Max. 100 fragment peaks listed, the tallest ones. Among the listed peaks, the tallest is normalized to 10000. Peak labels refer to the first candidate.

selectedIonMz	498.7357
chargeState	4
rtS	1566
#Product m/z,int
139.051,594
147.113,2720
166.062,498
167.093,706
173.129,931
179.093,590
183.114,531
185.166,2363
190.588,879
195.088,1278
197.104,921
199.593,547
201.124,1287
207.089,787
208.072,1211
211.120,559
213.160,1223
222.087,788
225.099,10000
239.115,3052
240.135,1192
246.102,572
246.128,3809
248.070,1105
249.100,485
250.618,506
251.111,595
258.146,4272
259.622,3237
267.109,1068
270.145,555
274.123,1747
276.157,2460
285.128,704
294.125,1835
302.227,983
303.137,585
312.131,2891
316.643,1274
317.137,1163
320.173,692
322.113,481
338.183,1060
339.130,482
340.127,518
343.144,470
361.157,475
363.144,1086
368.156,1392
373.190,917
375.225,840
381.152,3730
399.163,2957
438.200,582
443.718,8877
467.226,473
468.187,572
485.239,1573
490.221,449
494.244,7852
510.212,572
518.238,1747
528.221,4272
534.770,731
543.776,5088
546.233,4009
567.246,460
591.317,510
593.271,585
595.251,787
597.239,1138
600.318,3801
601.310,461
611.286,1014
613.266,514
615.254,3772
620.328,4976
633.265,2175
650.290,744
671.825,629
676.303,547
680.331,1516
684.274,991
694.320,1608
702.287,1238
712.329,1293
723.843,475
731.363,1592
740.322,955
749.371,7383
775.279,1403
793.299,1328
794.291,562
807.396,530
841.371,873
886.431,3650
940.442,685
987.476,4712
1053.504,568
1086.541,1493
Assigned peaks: 147.113: y1, 173.129: int. VT-CO, 183.114: int. VT-H2O, 185.166: int. LV-CO, 197.104: a2, 201.124: int. VT, 207.089: b2-H2O, 211.120: int. TH-CO, 213.160: int. LV, 225.099: b2, 239.115: int. TH, 246.128: int. C(+57.02)L-CO, 248.070: int. SC(+57.02), 249.100: int. HE-H2O, 258.146: y2-H2O, 267.109: int. HE, 274.123: int. C(+57.02)L, 276.157: y2, 312.131: b3, 317.137: b6(2+), 320.173: int. VTH-H2O, 338.183: int. VTH, 343.144: int. SC(+57.02)L-H2O, 361.157: int. SC(+57.02)L, 368.156: int. THE, 373.190: int. C(+57.02)LV, 375.225: y3, 381.152: b4-H2O, 399.163: b4, 443.718: y8(2+), 467.226: int. VTHE, 485.239: y9-H2O(2+), 494.244: y9(2+), 518.238: a5, 528.221: b5-H2O, 534.770: y10-H2O(2+), 543.776: y10(2+), 546.233: b5, 591.317: y11-H2O(2+), 600.318: y11(2+), 615.254: b6-H2O, 620.328: y6, 633.265: b6, 671.825: y12-NH3(2+), 680.331: y12(2+), 731.363: y7-H2O, 749.371: y7, 775.279: b7-H2O, 793.299: b7, 886.431: y8, 987.476: y9, 1086.541: y10
ID: SHSSFSC(+57.02)LVTHEGSTVEK
Conf.: 99%
Calculated monoisotopic mass: 1990.9055 Da; Precursor mass error: +4.1 ppm; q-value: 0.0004; Observed mass: 1990.914 Da

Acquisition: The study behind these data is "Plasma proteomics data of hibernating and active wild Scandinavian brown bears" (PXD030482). Species of origin: Ursus arctos arctos. The sample: material: blood plasma (EDTA); extract: 50K MWCO filter permeate. Enzyme used for proteolysis: trypsin. Fragmentation: HCD; instrument: Q Exactive HF.